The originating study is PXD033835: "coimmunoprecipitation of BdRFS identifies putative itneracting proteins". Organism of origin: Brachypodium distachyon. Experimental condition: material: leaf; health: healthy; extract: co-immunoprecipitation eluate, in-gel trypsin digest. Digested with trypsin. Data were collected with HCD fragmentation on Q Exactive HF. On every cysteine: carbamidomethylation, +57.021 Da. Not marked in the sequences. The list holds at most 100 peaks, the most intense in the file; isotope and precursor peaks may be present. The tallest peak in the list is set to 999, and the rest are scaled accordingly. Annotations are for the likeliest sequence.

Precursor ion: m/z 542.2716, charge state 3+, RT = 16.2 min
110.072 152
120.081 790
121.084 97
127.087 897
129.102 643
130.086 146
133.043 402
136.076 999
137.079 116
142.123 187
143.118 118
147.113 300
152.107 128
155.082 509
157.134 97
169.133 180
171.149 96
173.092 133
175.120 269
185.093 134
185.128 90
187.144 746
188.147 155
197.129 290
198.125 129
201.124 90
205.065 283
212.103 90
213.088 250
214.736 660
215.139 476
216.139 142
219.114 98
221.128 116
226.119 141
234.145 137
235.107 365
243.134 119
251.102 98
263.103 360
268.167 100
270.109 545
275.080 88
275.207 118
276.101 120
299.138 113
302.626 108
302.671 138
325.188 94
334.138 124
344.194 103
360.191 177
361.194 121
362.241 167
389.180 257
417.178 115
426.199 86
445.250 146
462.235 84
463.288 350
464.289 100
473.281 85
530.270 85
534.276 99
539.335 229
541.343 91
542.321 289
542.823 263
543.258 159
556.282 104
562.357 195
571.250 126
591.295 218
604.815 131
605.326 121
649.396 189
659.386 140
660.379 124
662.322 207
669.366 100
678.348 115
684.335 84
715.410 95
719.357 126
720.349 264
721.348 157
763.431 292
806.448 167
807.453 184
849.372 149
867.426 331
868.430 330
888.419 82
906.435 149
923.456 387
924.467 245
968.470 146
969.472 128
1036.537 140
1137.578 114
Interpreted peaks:
ion	m/z
y1 +K	147.113
y2 +K	275.207
y3 +S	362.241
y4 +T	463.288
y5 +V	562.357
y6 +S	649.396
y7 +N	763.431
y8 +C	923.456
y8^2	462.235
y9 +I	1036.537
y11^2 +AT	604.815
y12^2 +F	678.348
b2 +GP	155.082
b3 +D	270.109
b4 +F	417.178
y1-H2O	129.102
y1-NH3	130.086
y8-NH3	906.435
b6-H2O	571.250
b7-H2O	684.335
a2	127.087
a4	389.180
internal DFA	334.138
imm F	120.081
imm C(cam)	133.043
imm F+i	121.084
y4+i	464.289
y8+i	924.467
Rank 1: GPDFATICNSVTSKK
Conf.: near certain
Close rivals: none found
Modified residues: only the fixed ones
Elemental formula: C69H113N19O24S
Monoisotopic mass: 1623.7927 Da
Error: +0.2 ppm
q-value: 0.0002
Taxon: Brachypodium distachyon
Precursor neutral mass: 1623.793 Da
Order not shown by the fragments: G1-P2, A5-T6